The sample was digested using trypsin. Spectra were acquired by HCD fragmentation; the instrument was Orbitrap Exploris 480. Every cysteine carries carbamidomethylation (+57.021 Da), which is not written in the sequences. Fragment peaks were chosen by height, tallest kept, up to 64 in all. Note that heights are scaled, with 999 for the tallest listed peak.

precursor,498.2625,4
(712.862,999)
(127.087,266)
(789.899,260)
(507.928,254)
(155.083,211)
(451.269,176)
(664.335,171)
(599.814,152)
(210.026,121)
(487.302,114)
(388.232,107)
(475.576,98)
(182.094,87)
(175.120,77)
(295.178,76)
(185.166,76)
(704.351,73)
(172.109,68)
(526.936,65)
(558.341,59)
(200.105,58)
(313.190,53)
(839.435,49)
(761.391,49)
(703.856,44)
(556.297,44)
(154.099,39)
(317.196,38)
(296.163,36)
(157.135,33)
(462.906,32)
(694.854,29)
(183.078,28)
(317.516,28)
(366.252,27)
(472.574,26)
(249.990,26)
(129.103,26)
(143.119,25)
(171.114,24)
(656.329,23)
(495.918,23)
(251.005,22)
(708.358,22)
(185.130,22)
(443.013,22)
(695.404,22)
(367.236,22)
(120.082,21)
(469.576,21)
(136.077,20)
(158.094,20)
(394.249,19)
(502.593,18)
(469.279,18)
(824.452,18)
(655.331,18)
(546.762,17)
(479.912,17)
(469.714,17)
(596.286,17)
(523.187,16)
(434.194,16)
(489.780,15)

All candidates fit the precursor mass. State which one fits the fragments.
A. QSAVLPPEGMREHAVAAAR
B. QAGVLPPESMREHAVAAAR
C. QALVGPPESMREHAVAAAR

QALVGPPESMREHAVAAAR, choice C. Tally of matched b and y ions: 8 for A, 16 for B and 19 for C.

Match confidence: high, 99%
Assigned peaks:
127.087: int GP-CO
143.119: int AV-CO
155.083: int GP
157.135: int AL-CO
158.094: y1-NH3+
171.114: int AV
172.109: a2+
175.120: y1+
182.094: b2-H2O+
183.078: b2-NH3+
185.130: int AL
200.105: b2+
295.178: b3-H2O+
296.163: b3-NH3+
313.190: b3+
317.196: y3+
367.236: int LVGP
388.232: y4+
394.249: b4-H2O+
451.269: b5-H2O+
469.279: b5+
475.576: y13+++
487.302: y5+
507.928: y14+++
526.936: y15+++
556.297: y10++
558.341: y6+
599.814: y11++
655.331: y12-H2O++
664.335: y12++
695.404: y7+
703.856: y13-H2O++
704.351: y13-NH3++
712.862: y13++
761.391: y14++
789.899: y15++
839.435: y16++